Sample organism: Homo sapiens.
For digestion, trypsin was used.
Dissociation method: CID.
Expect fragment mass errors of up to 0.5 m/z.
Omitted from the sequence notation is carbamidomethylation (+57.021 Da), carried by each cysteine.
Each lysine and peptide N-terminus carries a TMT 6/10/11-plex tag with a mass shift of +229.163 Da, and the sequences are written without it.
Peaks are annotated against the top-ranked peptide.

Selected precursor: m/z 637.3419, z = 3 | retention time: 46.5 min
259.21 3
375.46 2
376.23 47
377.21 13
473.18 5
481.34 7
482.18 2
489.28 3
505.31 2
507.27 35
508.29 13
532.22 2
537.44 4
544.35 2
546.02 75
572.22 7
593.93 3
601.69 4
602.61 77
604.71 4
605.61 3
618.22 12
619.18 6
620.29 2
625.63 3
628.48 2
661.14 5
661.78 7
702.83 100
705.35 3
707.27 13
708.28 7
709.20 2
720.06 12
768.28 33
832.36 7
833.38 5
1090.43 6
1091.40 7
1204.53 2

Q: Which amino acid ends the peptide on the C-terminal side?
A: It is lysine (K).

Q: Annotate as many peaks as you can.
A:
y1	376.23
b6 2+	481.34
y2-H2O	489.28
b2	505.31
y2	507.27
y2 isotope	508.29
b7 2+	546.02
b8 2+	602.61
y3-H2O	618.22
y3-H2O isotope	619.18
b10 2+	702.83
y4	707.27
y4 isotope	708.28
b11 2+	768.28
b5	832.36
b7	1090.43

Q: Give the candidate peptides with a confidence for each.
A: FQQAQEELAEMK (0.99)

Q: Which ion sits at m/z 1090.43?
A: m/z 1090.43 is identified as b7, representing the first 7 residues (FQQAQEE), charge 1+.